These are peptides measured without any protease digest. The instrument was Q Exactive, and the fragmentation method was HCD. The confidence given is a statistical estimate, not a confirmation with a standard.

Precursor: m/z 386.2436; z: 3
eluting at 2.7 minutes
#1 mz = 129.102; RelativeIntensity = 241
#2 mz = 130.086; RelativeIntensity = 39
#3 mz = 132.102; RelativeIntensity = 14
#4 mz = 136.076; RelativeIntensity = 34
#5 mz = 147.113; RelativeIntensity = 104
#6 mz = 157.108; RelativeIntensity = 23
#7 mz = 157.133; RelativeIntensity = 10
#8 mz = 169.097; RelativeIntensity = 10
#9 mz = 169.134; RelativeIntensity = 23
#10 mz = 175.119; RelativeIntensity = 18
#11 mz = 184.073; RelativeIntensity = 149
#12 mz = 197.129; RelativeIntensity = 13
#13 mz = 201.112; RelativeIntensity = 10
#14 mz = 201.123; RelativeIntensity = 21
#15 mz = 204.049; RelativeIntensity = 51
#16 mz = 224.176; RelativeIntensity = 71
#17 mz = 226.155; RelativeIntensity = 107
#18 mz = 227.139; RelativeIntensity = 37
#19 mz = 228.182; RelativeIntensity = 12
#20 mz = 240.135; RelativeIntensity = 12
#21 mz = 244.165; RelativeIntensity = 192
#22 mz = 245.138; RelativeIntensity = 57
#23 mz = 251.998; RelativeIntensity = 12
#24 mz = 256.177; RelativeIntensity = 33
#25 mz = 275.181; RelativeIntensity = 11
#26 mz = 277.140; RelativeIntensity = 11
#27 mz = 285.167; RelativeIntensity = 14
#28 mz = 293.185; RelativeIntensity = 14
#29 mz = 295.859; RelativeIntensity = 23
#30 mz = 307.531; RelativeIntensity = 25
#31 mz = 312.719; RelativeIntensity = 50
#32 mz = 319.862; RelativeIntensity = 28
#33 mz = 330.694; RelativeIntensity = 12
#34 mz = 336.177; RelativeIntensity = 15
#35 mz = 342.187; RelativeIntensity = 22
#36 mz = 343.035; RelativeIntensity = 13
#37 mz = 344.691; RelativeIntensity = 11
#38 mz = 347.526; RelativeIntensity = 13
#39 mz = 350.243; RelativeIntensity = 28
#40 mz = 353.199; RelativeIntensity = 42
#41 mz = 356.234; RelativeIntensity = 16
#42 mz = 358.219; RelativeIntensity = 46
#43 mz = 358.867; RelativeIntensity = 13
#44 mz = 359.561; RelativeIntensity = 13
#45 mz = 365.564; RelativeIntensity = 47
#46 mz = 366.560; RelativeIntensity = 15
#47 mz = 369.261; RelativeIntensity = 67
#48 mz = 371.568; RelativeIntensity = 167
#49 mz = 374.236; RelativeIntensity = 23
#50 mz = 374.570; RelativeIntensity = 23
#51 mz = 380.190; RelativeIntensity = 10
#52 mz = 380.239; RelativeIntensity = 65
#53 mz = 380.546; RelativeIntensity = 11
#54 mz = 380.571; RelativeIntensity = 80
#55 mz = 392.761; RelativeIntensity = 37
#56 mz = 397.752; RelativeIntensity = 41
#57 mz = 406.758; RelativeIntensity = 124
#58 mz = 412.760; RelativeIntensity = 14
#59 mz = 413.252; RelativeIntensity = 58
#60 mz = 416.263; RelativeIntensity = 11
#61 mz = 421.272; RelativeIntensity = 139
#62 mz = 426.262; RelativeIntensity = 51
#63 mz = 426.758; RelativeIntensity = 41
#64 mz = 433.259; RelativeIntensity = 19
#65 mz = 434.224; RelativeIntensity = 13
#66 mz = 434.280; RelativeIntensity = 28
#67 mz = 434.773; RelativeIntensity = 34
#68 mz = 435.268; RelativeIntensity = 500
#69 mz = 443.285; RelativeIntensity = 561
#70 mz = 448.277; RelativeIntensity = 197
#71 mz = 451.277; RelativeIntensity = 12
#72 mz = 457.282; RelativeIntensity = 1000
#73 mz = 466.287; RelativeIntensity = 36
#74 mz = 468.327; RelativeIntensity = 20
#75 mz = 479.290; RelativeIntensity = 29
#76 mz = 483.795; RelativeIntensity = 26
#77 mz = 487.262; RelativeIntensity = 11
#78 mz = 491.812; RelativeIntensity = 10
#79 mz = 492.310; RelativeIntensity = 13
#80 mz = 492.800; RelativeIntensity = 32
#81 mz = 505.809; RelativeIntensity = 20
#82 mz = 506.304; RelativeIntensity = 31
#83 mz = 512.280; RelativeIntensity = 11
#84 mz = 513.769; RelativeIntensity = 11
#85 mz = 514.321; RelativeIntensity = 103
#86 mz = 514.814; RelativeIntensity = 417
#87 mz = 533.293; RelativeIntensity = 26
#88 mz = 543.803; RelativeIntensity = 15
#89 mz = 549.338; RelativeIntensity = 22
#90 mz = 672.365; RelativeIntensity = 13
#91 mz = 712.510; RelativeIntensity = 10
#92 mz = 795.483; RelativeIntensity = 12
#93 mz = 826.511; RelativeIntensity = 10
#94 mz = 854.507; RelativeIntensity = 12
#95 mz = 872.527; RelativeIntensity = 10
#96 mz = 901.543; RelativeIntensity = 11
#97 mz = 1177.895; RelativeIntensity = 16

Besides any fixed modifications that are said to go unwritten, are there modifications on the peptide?
Modifications to report: none.

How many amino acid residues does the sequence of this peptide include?
Peptide length = 10 residues.

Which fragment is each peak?
147.113 = y1 +K, 244.165 = y2 +P, 533.293 = y5 +STT, 901.543 = y8 +LVR, 451.277 = y8++, 256.177 = b2 +RV, 369.261 = b3 +L, 468.327 = b4 +V, 312.719 = b5++ +R, 356.234 = b6++ +S, 406.758 = b7++ +T, 457.282 = b8++ +T, 505.809 = b9++ +P, 129.102 = y1-H2O, 130.086 = y1-NH3, 227.139 = y2-NH3, 672.365 = y6-NH3, 226.155 = b4-NH3++, 795.483 = b7-NH3, 397.752 = b7-H2O++, 448.277 = b8-H2O++, 228.182 = a2, 380.239 = p-H2O+++, 380.571 = p-NH3+++

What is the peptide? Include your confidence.
RVLVRSTTPK
Estimated confidence: 0.99
Also possible: -

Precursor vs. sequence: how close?
With a calculated m/z of 386.2435, the error comes to +0.2 ppm.

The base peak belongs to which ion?
m/z 457.282 is assigned as b8++, that is, the first 8 residues (RVLVRSTT), charge 2+.